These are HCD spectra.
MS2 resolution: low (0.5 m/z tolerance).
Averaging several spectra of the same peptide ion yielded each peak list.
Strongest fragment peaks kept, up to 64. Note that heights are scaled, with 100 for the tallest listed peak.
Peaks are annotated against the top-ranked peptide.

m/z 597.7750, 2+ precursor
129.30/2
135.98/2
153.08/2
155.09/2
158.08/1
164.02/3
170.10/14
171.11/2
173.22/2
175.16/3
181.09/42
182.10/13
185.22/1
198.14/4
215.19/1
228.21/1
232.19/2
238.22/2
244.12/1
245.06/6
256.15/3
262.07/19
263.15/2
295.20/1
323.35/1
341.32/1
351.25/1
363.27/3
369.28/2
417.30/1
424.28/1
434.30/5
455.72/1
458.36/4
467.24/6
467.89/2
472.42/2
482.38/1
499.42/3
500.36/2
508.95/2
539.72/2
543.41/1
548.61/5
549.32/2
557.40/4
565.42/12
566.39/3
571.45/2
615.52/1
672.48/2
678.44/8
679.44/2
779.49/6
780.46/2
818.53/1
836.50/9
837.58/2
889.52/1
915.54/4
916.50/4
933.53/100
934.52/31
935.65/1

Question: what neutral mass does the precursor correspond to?
(m/z − 1.00728) × 2 = 1193.535 Da.

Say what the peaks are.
[(175.16, "y1 +R"), (363.27, "y3 +MG"), (434.30, "y4 +A"), (565.42, "y5 +M"), (678.44, "y6 +I"), (779.49, "y7 +T"), (836.50, "y8 +G"), (933.53, "y9 +P"), (467.24, "y9++"), (262.07, "b2 +NM[+15.9949]"), (915.54, "y9-H2O"), (245.06, "b2-NH3"), (499.42, "b5-H2O"), (566.39, "y5 13C"), (679.44, "y6 13C"), (780.46, "y7 13C"), (837.58, "y8 13C"), (934.52, "y9 13C")]

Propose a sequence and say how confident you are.
* NM[+15.9949]PGTIMAMGR, probability 99%

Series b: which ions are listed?
b2.

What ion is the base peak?
The ion observed at m/z 933.53 is y9. It represents the last 9 residues (PGTIMAMGR), charge 1+.

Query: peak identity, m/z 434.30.
The signal at m/z 434.30 corresponds to y4, namely the last 4 residues (AMGR), charge 1+.

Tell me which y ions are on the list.
y1, y3, y4, y5, y6, y7, y8 and y9.